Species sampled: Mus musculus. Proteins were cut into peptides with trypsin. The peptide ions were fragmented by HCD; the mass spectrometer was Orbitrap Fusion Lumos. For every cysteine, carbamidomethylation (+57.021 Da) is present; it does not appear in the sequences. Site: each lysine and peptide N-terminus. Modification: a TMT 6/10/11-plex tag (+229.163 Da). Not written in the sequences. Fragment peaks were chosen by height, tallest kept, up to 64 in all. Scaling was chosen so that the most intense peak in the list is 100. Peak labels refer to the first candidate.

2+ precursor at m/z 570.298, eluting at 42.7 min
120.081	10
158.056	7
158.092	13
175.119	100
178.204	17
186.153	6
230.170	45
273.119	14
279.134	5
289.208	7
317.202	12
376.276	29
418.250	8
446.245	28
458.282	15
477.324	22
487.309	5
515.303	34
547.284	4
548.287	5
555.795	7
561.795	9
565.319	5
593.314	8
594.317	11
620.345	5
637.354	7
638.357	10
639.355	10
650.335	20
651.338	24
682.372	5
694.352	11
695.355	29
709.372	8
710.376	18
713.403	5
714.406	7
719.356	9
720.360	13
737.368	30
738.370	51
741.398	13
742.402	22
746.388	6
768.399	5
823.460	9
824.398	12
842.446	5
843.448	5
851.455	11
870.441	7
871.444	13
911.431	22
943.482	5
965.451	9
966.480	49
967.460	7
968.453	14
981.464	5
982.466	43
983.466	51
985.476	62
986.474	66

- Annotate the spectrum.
  120.081 immonium F
158.092 y1-NH3
175.119 y1
230.170 tag ion
273.119 y2-NH3
289.208 a1
317.202 b1
418.250 a2
446.245 b2
547.284 y5
565.319 a3
593.314 b3
650.335 b4
694.352 y6
709.372 a5
719.356 b5-H2O
737.368 b5

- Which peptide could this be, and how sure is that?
  1. SEFGSLDR [99%]
Probably mixed in: LDGPEEAECTK (3+, m/z 569.63): y1 376.276, b2 458.282, y2 477.324, b3 515.303, y3 637.354, b5 741.398, b6 870.441, y6 966.480